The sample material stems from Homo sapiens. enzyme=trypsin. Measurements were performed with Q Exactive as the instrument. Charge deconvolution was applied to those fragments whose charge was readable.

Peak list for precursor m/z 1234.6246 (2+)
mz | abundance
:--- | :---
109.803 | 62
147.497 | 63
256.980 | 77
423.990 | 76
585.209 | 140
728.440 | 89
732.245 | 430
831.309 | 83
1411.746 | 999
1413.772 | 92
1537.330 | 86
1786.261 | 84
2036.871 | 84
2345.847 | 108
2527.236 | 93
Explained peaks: 728.440 is y7, 1411.746 is y13, 585.209 is b6, 732.245 is b7, 831.309 is b8
Candidate: [-17.0265]-QSGVDDM[+15.9949]VLLPQITEDAIAANLR
Match confidence: about even, 60%
Observed mass: 2467.235 Da